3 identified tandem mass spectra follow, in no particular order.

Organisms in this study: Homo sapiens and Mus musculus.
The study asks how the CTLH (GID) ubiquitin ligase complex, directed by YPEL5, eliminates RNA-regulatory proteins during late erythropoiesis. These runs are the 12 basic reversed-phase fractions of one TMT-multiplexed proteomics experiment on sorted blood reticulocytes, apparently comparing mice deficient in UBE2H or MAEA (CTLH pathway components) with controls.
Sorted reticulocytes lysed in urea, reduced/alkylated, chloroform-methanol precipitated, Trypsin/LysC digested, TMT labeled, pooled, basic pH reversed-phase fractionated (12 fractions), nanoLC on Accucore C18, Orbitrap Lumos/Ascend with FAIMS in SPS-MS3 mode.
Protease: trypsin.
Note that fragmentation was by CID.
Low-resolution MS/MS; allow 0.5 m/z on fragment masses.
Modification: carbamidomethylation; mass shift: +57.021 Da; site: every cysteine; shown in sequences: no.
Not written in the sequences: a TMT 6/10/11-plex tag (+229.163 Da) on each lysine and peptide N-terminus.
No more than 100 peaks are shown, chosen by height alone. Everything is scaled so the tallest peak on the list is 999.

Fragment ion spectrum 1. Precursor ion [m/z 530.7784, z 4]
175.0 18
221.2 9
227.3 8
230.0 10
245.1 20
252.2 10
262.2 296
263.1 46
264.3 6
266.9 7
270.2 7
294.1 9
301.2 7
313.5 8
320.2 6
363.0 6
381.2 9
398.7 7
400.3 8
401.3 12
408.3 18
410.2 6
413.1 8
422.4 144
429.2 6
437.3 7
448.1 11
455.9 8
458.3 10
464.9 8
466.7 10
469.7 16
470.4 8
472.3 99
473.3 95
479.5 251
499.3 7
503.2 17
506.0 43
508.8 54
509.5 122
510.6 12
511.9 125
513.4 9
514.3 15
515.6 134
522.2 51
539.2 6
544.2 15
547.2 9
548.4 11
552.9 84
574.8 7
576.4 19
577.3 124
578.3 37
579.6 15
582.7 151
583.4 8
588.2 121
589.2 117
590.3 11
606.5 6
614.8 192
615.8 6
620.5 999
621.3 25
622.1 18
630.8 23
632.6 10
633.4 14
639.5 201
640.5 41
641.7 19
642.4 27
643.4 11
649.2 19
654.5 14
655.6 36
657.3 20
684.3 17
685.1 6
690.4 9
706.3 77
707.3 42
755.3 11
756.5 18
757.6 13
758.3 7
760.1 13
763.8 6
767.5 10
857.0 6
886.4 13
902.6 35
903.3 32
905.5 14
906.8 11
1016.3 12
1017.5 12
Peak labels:
ion	m/z
y2	262.2
b5^2	422.4
y10^3	472.3
b6^2	479.5
y7^2	508.8
b9^3	511.9
y11^3	515.6
b7^2	552.9
b3	577.3
b3+i	578.3
y8^2	582.7
y5	588.2
b12^3	620.5
y9^2	639.5
b4	706.3
b4+i	707.3
Interpretation: FAEEHNFAKPNDSR (secure)
Mods: only the fixed ones
Calculated mass: 2119.0852 Da
Precursor mass error: -0.4 ppm
Bonds covered: 7 of 13
From protein: Probable tRNA(His) guanylyltransferase (Thg1l, Q9CY52)
Species: Mus musculus
Residues whose order the peaks leave open: F1-E3, A8-K9, P10-D12, S13-R14

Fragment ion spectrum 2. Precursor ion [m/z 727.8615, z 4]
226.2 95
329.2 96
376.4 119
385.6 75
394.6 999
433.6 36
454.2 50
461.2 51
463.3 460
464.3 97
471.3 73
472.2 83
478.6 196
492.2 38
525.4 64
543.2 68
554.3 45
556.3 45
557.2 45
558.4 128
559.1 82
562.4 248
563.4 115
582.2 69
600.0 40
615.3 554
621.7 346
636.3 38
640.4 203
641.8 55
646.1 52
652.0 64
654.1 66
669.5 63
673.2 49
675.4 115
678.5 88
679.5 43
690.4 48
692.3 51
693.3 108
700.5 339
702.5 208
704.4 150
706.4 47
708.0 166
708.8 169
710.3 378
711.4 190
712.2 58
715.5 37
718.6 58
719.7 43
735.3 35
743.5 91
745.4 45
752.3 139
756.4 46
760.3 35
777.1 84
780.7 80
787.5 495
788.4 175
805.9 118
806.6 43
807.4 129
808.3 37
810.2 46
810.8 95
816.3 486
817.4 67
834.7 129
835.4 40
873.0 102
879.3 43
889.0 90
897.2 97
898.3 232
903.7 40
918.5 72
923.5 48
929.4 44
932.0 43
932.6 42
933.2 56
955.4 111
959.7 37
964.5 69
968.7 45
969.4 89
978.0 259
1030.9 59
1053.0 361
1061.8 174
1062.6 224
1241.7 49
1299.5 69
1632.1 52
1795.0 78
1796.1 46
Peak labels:
ion	m/z
y1	376.4
y5^2	394.6
y2	463.3
y2+i	464.3
y7^2	478.6
y8^2	558.4
y3	562.4
y3+i	563.4
b12-H2O^2	669.5
y10^2	675.4
b12^2	678.5
y4	690.4
b5	743.5
b13^2	752.3
b14^2	780.7
y5	787.5
y5+i	788.4
y13^2	805.9
b15^2	816.3
y14^2	834.7
b16^2	897.2
b7	929.4
y7	955.4
b19^2	1061.8
b10	1241.7
Interpretation: LLDGDEGPNTGGM[Oxidation]GAYCPAPQVSK (secure)
Mods: oxidation on M13
Calculated mass: 2907.4148 Da
Precursor mass error: +0.7 ppm
Bonds covered: 15 of 23
From protein: Trifunctional purine biosynthetic protein adenosine-3 (Gart, Q64737)
Species: Mus musculus
Residues whose order the peaks leave open: L1-D5, E6-G7, P8-T10, P18-A19

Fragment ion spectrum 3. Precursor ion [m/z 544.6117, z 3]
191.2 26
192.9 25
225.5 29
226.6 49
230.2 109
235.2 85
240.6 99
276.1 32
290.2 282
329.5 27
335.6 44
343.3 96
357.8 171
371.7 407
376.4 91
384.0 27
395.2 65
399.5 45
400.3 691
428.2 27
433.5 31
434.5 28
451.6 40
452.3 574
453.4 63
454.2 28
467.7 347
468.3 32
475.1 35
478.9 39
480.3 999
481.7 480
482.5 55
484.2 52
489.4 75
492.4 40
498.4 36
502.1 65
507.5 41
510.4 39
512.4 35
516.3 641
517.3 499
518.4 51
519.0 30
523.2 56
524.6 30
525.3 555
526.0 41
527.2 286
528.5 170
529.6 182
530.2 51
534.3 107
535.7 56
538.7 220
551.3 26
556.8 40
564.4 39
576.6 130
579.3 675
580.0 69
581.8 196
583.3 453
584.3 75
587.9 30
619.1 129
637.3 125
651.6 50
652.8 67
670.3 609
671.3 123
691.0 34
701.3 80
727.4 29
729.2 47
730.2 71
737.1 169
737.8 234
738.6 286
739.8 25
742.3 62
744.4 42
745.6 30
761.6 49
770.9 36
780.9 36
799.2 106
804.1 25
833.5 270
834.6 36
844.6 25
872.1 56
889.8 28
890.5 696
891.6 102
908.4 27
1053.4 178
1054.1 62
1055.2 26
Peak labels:
ion	m/z
b2^2	240.6
b3^2	290.2
b1	343.3
b4^2	371.7
y3	395.2
b5^2	400.3
y4 or a2	452.3
b2	480.3
b6^2	481.7
b7-H2O^2	516.3
b7^2	525.3
y9^2	527.2
precursor-H2O^3	538.7
y10^2	576.6
b3	579.3
b8-H2O^2	581.8
y5	583.3
y5+i	584.3
b9^2	619.1
y6	670.3
y6+i	671.3
b10^2	701.3
b4	742.3
y7	833.5
y7+i	834.6
y8	890.5
y8+i	891.6
y9	1053.4
Interpretation: IHVYGYSMGYGR (secure)
Mods: only the fixed ones
Calculated mass: 1630.8129 Da
Precursor mass error: +0.2 ppm
Bonds covered: 9 of 11
From protein: 14 kDa phosphohistidine phosphatase (Phpt1, Q9DAK9)
Species: Mus musculus
Residues whose order the peaks leave open: M8-G9, G11-R12